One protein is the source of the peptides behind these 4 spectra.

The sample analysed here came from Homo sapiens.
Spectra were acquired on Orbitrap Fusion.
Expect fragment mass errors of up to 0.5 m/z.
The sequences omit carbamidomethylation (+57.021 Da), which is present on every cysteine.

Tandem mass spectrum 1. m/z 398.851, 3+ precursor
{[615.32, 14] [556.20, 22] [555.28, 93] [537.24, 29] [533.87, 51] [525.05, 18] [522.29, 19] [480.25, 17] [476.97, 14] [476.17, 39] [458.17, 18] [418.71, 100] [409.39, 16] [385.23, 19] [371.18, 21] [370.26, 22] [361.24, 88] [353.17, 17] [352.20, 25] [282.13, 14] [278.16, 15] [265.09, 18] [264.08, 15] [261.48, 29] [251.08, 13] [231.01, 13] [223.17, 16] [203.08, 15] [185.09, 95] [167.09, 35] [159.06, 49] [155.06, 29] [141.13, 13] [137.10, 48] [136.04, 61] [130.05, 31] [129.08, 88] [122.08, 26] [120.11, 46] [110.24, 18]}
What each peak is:
185.09	y1 +R[Label:13C(6)15N(4)]
371.18	y2 +W
458.17	y3 +S
555.28	y4 +P
278.16	y4++
361.24	y5++ +R[Label:13C(6)15N(4)]
418.71	y6++ +D
476.17	y7++ +D
533.87	y8++ +D
129.08	b2 +GA
167.09	y1-H2O
537.24	y4-H2O
159.06	immonium W
556.20	y4 M+1
Interpretation: GADDDR[Label:13C(6)15N(4)]PSWR[Label:13C(6)15N(4)]
Est. probability: 99%

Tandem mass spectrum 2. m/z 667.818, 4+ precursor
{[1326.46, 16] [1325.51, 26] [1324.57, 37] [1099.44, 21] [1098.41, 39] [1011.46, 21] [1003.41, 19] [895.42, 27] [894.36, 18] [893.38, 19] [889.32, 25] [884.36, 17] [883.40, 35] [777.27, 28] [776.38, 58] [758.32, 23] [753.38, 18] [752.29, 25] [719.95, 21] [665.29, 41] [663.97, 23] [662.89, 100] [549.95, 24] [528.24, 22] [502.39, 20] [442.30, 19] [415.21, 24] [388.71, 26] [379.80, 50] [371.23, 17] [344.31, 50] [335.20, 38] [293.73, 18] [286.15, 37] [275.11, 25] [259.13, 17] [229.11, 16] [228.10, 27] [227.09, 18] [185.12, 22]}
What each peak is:
185.12	y1 +R[Label:13C(6)15N(4)]
286.15	y2 +T
415.21	y3 +E
528.24	y4 +L
665.29	y5 +H
883.40	y7 +SM
1011.46	y8 +Q
1098.41	y9 +S
1324.57	y11 +PE
662.89	y11++
719.95	y12++ +N
275.11	b2 +HH
259.13	b4++ +NQ
776.38	b7 +STA
388.71	b7++
889.32	b8 +I
1003.41	b9 +N
502.39	b9++
893.38	b16++
752.29	b20+++
758.32	b7-H2O
442.30	y7++ or y11+++
777.27	b7 M+1
884.36	y7 M+1
1325.51	y11 M+1
Interpretation: HHNQSTAINLNNPESQSMHLETR[Label:13C(6)15N(4)]
Est. probability: 99%

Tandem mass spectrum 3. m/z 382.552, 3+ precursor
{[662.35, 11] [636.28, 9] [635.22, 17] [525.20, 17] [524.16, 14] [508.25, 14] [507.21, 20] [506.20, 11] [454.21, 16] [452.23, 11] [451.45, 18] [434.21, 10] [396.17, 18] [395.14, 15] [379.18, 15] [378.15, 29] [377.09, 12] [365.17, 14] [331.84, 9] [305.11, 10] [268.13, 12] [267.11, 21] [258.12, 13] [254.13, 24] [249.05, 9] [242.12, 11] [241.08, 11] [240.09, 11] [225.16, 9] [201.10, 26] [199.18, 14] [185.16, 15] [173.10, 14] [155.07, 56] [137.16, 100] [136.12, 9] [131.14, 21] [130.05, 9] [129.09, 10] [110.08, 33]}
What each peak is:
155.07	y1 +K[Label:13C(6)15N(2)]
525.20	y4 +EQI
662.35	y5 +H
331.84	y5++
137.16	y1-H2O
378.15	y3-H2O
396.17	y3 or y6++
110.08	immonium H
Interpretation: ILQEHEQIK[Label:13C(6)15N(2)]
Est. probability: 98%

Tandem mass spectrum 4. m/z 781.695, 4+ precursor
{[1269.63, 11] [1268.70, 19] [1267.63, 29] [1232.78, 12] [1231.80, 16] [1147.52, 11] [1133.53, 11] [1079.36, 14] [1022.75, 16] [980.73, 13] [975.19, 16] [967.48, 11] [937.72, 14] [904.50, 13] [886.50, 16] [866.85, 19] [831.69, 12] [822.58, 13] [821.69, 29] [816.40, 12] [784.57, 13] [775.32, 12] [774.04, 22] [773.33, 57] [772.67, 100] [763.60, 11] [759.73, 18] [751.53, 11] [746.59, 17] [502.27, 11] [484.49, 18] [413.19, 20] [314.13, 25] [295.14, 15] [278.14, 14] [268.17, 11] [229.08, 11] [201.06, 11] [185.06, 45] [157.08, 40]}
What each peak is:
268.17	y2 +LK[Label:13C(6)15N(2)]
502.27	y4 +AY
773.33	y7 +AVT
886.50	y8 +L
1022.75	y17++
1079.36	y18++ +I
1147.52	y19++ +H
1231.80	y21++ +PA
821.69	y21+++
866.85	y22+++ +K[Label:13C(6)15N(2)]
904.50	y23+++ +I
937.72	y24+++ +V
980.73	y25+++ +E
185.06	b2 +AL
314.13	b3 +E
413.19	b4 +V
967.48	b9
784.57	b20+++
1133.53	y10-H2O
157.08	a2
484.49	b9++ or b13+++
Interpretation: ALEVIK[Label:13C(6)15N(2)]PAHILQEK[Label:13C(6)15N(2)]EEQHQLAVTAYLK[Label:13C(6)15N(2)]
Est. probability: 99%

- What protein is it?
  Eukaryotic translation initiation factor 3 subunit A (EIF3A, Q14152).

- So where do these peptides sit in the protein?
  HHNQSTAINLNNPESQSMHLETR (211-233), ALEVIKPAHILQEKEEQHQLAVTAYLK (533-559), ILQEHEQIK (624-632), GADDDRPSWR (981-990).

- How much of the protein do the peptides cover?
  5%, that is 69 of 1382 residues.